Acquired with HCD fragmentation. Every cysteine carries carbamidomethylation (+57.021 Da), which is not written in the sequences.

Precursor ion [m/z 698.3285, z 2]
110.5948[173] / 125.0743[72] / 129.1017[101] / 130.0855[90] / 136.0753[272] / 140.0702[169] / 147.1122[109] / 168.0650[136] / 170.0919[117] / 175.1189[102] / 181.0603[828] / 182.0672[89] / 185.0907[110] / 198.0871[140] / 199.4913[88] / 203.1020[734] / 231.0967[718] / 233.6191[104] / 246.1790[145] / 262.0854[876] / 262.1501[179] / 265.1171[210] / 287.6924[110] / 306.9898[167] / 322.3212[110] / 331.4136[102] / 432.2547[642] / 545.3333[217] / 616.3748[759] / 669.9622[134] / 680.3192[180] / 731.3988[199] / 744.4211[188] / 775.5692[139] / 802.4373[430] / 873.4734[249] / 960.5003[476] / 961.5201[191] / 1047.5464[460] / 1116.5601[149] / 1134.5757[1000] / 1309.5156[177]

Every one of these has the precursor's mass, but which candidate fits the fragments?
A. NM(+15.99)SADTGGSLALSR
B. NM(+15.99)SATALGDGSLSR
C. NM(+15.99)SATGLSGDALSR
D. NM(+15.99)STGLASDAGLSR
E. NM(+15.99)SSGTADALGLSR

Choose E, NM(+15.99)SSGTADALGLSR. Looking at matched b and y ions, we get 5 for A, 5 for B, 5 for C, 6 for D and 11 for E.

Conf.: 0.99
Marked peaks:
y1+	175.1189
b2-CH4SO+	198.0871
b2+	262.0854
y2+	262.1501
y4+	432.2547
y5+	545.3333
y6+	616.3748
y7+	731.3988
y8+	802.4373
y10+	960.5003
y11+	1047.5464
y12-H2O+	1116.5601
y12+	1134.5757